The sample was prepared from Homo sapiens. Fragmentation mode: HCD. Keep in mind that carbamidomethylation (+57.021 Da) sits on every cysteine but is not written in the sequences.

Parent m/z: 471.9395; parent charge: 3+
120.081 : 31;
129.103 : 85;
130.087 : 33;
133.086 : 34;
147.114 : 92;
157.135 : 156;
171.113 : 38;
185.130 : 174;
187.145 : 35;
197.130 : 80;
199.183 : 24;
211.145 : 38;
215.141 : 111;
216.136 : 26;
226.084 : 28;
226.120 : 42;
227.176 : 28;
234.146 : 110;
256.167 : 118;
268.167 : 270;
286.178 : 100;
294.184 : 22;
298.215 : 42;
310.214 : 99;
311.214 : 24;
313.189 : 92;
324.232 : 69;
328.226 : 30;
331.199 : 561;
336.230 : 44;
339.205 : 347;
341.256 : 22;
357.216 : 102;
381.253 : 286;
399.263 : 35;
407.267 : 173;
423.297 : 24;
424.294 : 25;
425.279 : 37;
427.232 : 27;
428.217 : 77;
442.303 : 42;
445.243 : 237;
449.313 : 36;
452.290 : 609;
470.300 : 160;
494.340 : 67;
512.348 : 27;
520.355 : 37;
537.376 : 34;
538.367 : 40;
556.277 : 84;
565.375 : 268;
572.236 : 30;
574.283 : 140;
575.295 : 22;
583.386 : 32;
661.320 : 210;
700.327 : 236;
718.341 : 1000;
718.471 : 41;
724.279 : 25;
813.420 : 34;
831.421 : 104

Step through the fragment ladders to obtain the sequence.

For precursor m/z 471.9395 and charge 3+: neutral mass 1412.797 Da.

Series: y; read from: C-terminus; start: water plus a proton (19.018):
y1 147.114: +128.096 = K
y2 234.146: +87.032 = S
y3 331.199: +97.053 = P
y4 445.243: +114.044 = N
y5 574.283: +129.040 = E
y6 661.320: +87.037 = S
y7 718.341: +57.021 = G
y8 831.421: +113.080 = L/I
Last y ion to whole peptide (MH+): 582.38 = an open gap

Reading from the N-terminal end, the b series starts at a proton (1.007):
b2 185.130: +184.123 = possibly A + L/I (order not shown)
b3 256.167: +71.037 = A
b5 470.300: +214.133 = possibly L/I + T (order not shown)
b6 583.386: +113.086 = L/I

Result: <gap 184.123>A<gap 214.133>LLGSENPSK, incomplete where a mass is shown. I and L are not distinguished.

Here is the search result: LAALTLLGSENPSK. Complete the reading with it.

The gap of 184.123 is LA, calculated 184.121.
The gap of 214.133 is LT, calculated 214.132.
The whole peptide comes to 1412.787 Da, against 1412.797 measured.

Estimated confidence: good, 95%
Labelled peaks: 129.103 is y(1)-H2O, 130.087 is y(1)-NH3, 147.114 is y(1), 157.135 is a(2), 171.113 is int. LG, 185.130 is b(2), 187.145 is int. LT-CO, 197.130 is int. LT-H2O, 199.183 is int. LL-CO, 215.141 is int. LT, 216.136 is y(2)-H2O, 227.176 is int. LL, 234.146 is y(2), 256.167 is b(3), 268.167 is int. ALT-H2O, 286.178 is int. ALT, 310.214 is int. LTL-H2O, 313.189 is y(3)-H2O, 328.226 is int. LTL, 331.199 is y(3), 357.216 is int. AALT, 399.263 is int. ALTL, 427.232 is y(4)-H2O, 428.217 is y(4)-NH3, 442.303 is a(5), 445.243 is y(4), 452.290 is b(5)-H2O, 470.300 is b(5), 556.277 is y(5)-H2O, 565.375 is b(6)-H2O, 574.283 is y(5), 583.386 is b(6), 661.320 is y(6), 700.327 is y(7)-H2O, 718.341 is y(7), 813.420 is y(8)-H2O, 831.421 is y(8)